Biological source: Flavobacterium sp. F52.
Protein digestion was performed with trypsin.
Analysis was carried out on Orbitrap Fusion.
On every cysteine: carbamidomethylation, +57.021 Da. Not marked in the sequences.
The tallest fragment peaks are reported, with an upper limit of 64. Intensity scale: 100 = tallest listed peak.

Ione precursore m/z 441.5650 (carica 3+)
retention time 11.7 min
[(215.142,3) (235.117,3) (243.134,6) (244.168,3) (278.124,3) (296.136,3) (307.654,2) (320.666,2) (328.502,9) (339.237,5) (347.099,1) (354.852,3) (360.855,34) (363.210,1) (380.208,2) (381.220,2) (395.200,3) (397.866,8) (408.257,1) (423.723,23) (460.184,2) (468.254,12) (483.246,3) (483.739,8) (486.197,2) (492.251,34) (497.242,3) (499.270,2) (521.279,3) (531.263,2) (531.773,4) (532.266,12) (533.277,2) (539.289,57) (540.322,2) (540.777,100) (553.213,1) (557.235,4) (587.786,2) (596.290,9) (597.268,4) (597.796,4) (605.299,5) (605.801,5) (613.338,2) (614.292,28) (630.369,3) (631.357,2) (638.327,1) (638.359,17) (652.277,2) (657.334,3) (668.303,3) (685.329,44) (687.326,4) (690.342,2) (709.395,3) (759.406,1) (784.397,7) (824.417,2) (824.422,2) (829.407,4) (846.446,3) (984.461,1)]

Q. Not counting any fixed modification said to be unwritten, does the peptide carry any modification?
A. No, none to report.

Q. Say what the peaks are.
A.
- 630.369: y5
- 759.406: y6 +E
- 380.208: y6^2
- 846.446: y7 +S
- 423.723: y7^2
- 492.251: y8^2 +H
- 328.502: y8^3
- 540.777: y9^2 +P
- 360.855: y9^3
- 605.299: y10^2 +E
- 243.134: b2 +IE
- 613.338: y5-NH3
- 829.407: y7-NH3
- 483.246: y8-H2O^2
- 483.739: y8-NH3^2
- 531.773: y9-H2O^2
- 532.266: y9-NH3^2
- 596.290: y10-H2O^2
- 235.117: int(PH)
- 605.801: y10^2 13C

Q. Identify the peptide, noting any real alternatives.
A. IEPHSEGLRER
Match probability: 99%